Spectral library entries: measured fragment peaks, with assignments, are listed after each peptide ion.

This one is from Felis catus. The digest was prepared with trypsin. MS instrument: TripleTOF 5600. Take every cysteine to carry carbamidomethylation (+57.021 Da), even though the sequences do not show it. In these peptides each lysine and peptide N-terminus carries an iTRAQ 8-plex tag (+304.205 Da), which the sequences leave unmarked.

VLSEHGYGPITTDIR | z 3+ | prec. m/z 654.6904
110.07 68.1 immonium H
141.09 8.3
143.10 7.4
143.11 5.9
145.10 9.9
147.11 7.3
149.12 6.4
155.08 6.6
157.10 6.4
163.11 6.9
167.09 6.4
175.12 24.2 y1
183.15 11.5
195.09 9.3
201.18 12.4
205.19 9.8
211.15 6.9
219.19 7.4
268.17 5.5
288.20 100.0 y2
305.21 9.9
318.13 9.0 internal TTD
369.20 5.5
376.28 7.0
403.23 7.5 y3
404.28 51.5 b1
404.31 6.5
418.28 6.4
421.76 6.4
436.25 9.3
451.32 9.8
475.31 7.3
517.36 34.9 b2
548.36 5.9
574.29 7.0
586.38 13.0 b3-H2O
604.39 11.7 b3
604.43 9.4
605.32 8.9 y5
687.45 6.1
705.45 7.8 a4
715.44 18.7 b4-H2O
718.42 7.3 y6
732.46 5.9
733.40 5.9
733.43 35.6 b4
733.47 20.9
734.41 7.3
815.46 21.1 y7
840.52 5.5
872.46 13.8
872.48 16.8 y8
872.51 13.3
924.45 6.8
927.53 29.7 b6
1003.57 6.9
1012.52 6.4
1035.52 7.0
1035.56 8.3 y9
1062.59 8.0
1092.55 22.1
1092.58 12.3 y10
1092.60 20.2
1308.80 5.9
Estimated probability: 99%

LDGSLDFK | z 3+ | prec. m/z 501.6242
129.10 5.4
130.09 5.3
136.08 81.5
139.09 8.3
141.09 10.1
143.10 16.9
143.12 14.0
145.11 20.3
147.11 9.9
149.12 8.0
153.11 6.4
157.10 3.6
157.13 5.9
159.10 3.8
161.11 4.1
163.11 3.5
185.13 5.5
201.12 3.1
201.18 41.0
203.18 20.3
205.19 17.8
215.12 6.4
219.20 29.0
221.09 3.4
221.20 14.1
223.20 12.2
229.12 10.2
235.11 5.3
251.10 18.7
279.10 4.6
290.15 3.2
300.16 4.0
304.23 10.4
305.21 29.5 whole tag
336.12 4.0
390.30 13.3 a1
417.29 10.3
418.29 99.5 b1
419.31 3.5
420.24 4.0
433.27 8.7
450.32 8.2
451.31 100.0 y1
461.34 10.5
488.33 5.4
489.33 99.1
533.32 11.7 b2
562.31 13.3
564.40 13.0
574.41 6.3
590.35 4.1 b3
598.37 6.6
598.39 3.9 y2
602.42 15.2
621.42 27.0
649.37 3.4
659.36 5.8 b4-H2O
677.38 7.0 b4
713.41 4.3 y3
717.44 76.7
880.49 3.4
880.53 3.2
937.50 3.6
937.53 13.5
Estimated probability: 99%

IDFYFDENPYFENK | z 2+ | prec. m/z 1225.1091
139.09 8.1
141.09 8.1
143.10 12.4
143.11 10.3
145.10 17.9
147.11 12.5
201.18 30.8
203.18 14.0
205.18 8.6
205.20 10.8
219.19 22.2
223.20 11.2
305.21 27.1 whole tag
390.31 11.8 a1
418.28 28.5
418.30 61.9 b1
451.32 39.9 y1
533.30 31.4
533.32 100.0 b2
533.34 37.6
537.23 10.7 internal PYFE
548.34 7.5 y2-NH3
565.35 19.4
565.37 21.3 y2
605.28 8.0
680.40 56.1 b3
694.39 19.0 y3
694.42 19.9
797.40 10.7
815.46 18.5 a4
841.44 14.0
841.46 15.7 y4
841.49 12.3
843.44 38.3 b4
843.47 31.4
990.49 9.7
990.53 25.9 b5
1004.55 10.4 y5
1101.55 10.2
1101.59 71.4 y6
1101.65 14.4
1105.49 11.6
1105.52 13.5
1105.56 58.8 b6
1106.58 16.2
1215.67 14.1
1216.59 14.1 precursor-NH3++
1234.57 22.7
1234.60 13.5 b7
1234.65 15.7
1320.62 10.7
1326.70 7.6
1330.65 11.3 b8-H2O
1344.62 15.0
1344.67 23.7 y8
1344.72 11.3
1348.58 16.7
1348.61 33.8
1348.64 50.8 b8
1348.68 40.0
1348.71 17.4
1459.69 16.6 y9
1459.74 10.2
2431.22 37.0
Estimated probability: 99%